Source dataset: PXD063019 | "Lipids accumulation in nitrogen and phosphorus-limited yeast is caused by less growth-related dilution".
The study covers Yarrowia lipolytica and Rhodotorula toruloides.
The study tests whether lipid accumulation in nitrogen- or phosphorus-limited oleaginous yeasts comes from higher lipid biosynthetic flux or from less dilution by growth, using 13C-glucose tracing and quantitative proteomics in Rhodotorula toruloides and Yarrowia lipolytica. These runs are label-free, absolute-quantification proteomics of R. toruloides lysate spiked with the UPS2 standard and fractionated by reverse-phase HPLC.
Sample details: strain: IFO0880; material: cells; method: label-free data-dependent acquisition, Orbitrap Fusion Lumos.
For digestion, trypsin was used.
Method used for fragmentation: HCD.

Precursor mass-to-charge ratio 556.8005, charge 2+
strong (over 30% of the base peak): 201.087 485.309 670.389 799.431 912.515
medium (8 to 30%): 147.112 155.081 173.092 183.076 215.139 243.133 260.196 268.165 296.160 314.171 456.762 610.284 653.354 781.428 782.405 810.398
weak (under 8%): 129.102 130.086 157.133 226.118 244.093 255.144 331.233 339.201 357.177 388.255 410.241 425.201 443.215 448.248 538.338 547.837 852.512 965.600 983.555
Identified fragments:
- 147.112: y1 +K
- 260.196: y2 +L
- 331.233: y3 +A
- 388.255: y4 +G
- 485.309: y5 +P
- 670.389: y7 +NA
- 799.431: y8 +E
- 912.515: y9 +L
- 456.762: y9^2
- 983.555: y10 +A
- 201.087: b2 +EA
- 314.171: b3 +L
- 443.215: b4 +E
- 129.102: y1-H2O
- 130.086: y1-NH3
- 653.354: y7-NH3
- 781.428: y8-H2O
- 782.405: y8-NH3
- 448.248: y9-NH3^2
- 183.076: b2-H2O
- 296.160: b3-H2O
- 425.201: b4-H2O
- 610.284: b6-H2O
- 173.092: a2
- 155.081: int(PG)
- 215.139: int(LE-CO)
- 226.118: int(APG)
- 243.133: int(LE)
- 244.093: int(EN)
- 339.201: int(PGAL)
- 357.177: int(LEN)
Match: EALENAPGALK
Assignment confidence: 0.99
Close rivals: nothing close
Molecular formula: C48H81N13O17 | Calculated monoisotopic mass: 1111.5873 Da | Matched intensity: 91% | Backbone bonds with an ion: 9 of 10 | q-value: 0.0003 | Protein's organism: Rhodotorula toruloides | Neutral mass: 1111.586 Da | Residues the ladder does not order: N5-A6